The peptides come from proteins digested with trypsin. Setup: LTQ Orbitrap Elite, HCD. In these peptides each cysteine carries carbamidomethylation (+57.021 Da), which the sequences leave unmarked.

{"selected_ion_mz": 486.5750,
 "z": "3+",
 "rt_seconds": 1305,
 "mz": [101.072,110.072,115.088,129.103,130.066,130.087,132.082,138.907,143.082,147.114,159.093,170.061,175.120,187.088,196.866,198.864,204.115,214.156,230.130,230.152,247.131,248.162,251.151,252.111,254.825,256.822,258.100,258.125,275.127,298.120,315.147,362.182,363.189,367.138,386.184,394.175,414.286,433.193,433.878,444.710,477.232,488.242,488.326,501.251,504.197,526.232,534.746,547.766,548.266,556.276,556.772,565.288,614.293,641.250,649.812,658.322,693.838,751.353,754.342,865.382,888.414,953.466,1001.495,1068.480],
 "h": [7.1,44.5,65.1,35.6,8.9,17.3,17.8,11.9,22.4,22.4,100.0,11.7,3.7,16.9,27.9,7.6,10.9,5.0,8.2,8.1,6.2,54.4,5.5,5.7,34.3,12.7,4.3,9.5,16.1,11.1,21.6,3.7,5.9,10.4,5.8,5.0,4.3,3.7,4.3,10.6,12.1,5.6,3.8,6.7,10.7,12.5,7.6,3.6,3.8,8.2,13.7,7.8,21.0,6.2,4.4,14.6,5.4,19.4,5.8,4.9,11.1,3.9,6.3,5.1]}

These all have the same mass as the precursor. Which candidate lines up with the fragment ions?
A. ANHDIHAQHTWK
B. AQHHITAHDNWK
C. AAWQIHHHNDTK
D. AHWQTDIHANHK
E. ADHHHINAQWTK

Candidate C. Tally of matched b and y ions: 2 for A, 2 for B, 15 for C, 2 for D and 3 for E.

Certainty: 99%
Peak identities:
147.114 y1
248.162 y2
363.189 y3
477.232 y4
614.293 y5
751.353 y6
888.414 y7
444.710 y7²⁺
1001.495 y8
501.251 y8²⁺
565.288 y9²⁺
658.322 y10²⁺
693.838 y11²⁺
143.082 b2
548.266 b9²⁺
129.103 y1-H2O
130.087 y1-NH3
230.152 y2-H2O
556.276 y9-H2O²⁺
556.772 y9-NH3²⁺
649.812 y10-NH3²⁺
115.088 a2
230.130 AW-CO internal
247.131 HH-CO internal
251.151 IH internal
252.111 HN internal
258.125 AW internal
275.127 HH internal
315.147 WQ internal
367.138 HND internal
386.184 AWQ internal
504.197 HHND internal
526.232 HHHN internal
101.072 immonium Q
110.072 immonium H
159.093 immonium W